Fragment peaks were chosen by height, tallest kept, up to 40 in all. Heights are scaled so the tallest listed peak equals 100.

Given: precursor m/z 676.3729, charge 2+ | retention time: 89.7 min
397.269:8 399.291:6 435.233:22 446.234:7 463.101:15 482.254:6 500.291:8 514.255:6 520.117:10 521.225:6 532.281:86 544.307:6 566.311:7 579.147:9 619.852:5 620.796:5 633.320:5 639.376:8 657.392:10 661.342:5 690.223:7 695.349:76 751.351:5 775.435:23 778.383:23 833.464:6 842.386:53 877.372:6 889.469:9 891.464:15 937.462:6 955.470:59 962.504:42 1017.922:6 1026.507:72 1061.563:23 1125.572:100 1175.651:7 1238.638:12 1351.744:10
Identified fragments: 1125.572 -> y9, 532.281 -> y4, 695.349 -> y5, 1026.507 -> y8, 955.470 -> y7, 842.386 -> y6, 962.504 -> y8-64, 778.383 -> y6-64, 435.233 -> y3, 891.464 -> y7-64, 1238.638 -> y10, 657.392 -> b6, 1351.744 -> precursor
Best candidate: LIVALM[Oxidation]YPPYR (confidence 99%)
PTMs: oxidation on M6 | Matched intensity: 72% | Observed mass: 1350.731 Da | Order not shown by the fragments: P9-R11

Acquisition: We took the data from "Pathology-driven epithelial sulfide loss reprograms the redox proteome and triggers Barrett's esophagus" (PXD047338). In terms of species, the sample is from Homo sapiens. Proteolysis was carried out with trypsin. MS used: timsTOF Pro 2.